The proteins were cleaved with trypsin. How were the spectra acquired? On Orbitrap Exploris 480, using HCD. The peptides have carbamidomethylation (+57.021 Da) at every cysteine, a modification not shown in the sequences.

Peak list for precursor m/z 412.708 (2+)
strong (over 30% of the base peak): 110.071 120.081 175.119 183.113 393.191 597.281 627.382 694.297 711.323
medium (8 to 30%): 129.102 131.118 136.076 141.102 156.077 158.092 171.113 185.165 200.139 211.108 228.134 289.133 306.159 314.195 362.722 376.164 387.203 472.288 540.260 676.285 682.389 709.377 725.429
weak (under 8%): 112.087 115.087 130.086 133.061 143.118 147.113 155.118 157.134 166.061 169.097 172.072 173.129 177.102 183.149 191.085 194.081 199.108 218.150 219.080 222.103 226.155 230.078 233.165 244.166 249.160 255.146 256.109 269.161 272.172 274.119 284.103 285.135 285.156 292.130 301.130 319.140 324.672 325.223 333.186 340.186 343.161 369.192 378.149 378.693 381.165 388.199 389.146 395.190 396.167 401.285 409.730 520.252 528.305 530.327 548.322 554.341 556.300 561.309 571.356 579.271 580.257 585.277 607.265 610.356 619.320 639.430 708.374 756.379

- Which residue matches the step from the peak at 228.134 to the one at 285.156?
  A residue mass of 57.021, that of glycine (G), matches the observed gap of 57.022.

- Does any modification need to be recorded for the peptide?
  No reportable modification.

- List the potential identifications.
  LNGFSMR - secure

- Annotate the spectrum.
  * 175.119 = y1
* 306.159 = y2
* 393.191 = y3
* 540.260 = y4
* 597.281 = y5
* 711.323 = y6
* 228.134 = b2
* 285.156 = b3
* 158.092 = y1-NH3
* 289.133 = y2-NH3
* 376.164 = y3-NH3
* 579.271 = y5-H2O
* 580.257 = y5-NH3
* 694.297 = y6-NH3
* 211.108 = b2-NH3
* 200.139 = a2
* 172.072 = internal NG
* 191.085 = internal SM-CO
* 219.080 = internal SM
* 274.119 = internal GFS-H2O
* 292.130 = internal GFS
* 319.140 = internal NGF
* 112.087 = imm(R-NH3)
* 120.081 = imm(F)

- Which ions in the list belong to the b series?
  b2 and b3.

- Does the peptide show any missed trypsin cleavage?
  Count: 0.